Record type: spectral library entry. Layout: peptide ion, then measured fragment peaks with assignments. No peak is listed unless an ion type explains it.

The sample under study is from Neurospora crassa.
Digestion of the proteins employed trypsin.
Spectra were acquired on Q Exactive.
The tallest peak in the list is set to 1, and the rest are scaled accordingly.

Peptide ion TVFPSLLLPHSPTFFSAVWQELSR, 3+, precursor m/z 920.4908
173.128 1.000 <a2>
201.123 0.706 <b2>
120.081 0.672 <immonium F>
818.412 0.385 <y6>
235.119 0.356 <int. PH>
298.177 0.242 <int. PSL>
175.119 0.192 <y1>
411.260 0.176 <int. PSLL>
1567.783 0.172 <y13>
1075.558 0.171 <y9>
632.339 0.161 <y5>
280.165 0.139 <int. PSL-H2O>
917.491 0.135 <y7>
159.092 0.126 <immonium W>
185.092 0.118 <int. PS>
110.072 0.095 <immonium H>
1222.616 0.093 <y10>
322.150 0.090 <int. PHS>
988.512 0.086 <y8>
211.144 0.080 <int. LP>
524.340 0.077 <int. PSLLL>
504.277 0.076 <y4>
183.149 0.074 <int. LP-CO>
944.959 0.073 <y16²⁺>
348.193 0.071 <b3>
167.081 0.069 <int. PS-H2O>
1654.804 0.068 <y14>
171.113 0.067 <int. AV>
375.235 0.065 <y3>
207.124 0.062 <int. PH-CO>
262.152 0.060 <y2>
227.175 0.060 <int. LL>
143.118 0.054 <int. AV-CO>
332.158 0.053 <int. FPS>
314.207 0.047 <int. SLL>
245.128 0.033 <y2-NH3>
101.071 0.033 <immonium Q>
887.427 0.032 <y15-H2O²⁺>
225.099 0.032 <int. HS>
199.180 0.031 <int. LL-CO>
157.097 0.031 <int. PS-CO>
Posterior probability: 99%

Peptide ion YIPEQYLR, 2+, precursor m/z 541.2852
136.076 1.000 <immonium Y>
805.419 0.698 <y6>
249.160 0.582 <a2>
708.367 0.375 <y5>
579.325 0.366 <y4>
175.119 0.344 <y1>
199.107 0.219 <int. PE-CO>
227.102 0.169 <int. PE>
403.213 0.144 <y6²⁺>
355.161 0.125 <int. PEQ>
288.203 0.097 <y2>
101.071 0.081 <immonium Q>
451.269 0.076 <y3>
158.092 0.075 <y1-NH3>
562.300 0.055 <y4-NH3>
102.055 0.051 <immonium E>
518.223 0.050 <int. PEQY>
690.355 0.050 <y5-H2O>
112.087 0.043 <immonium R-NH3>
277.155 0.042 <b2>
788.388 0.038 <y6-NH3>
271.177 0.034 <y2-NH3>
209.092 0.031 <int. PE-H2O>
Posterior probability: 99%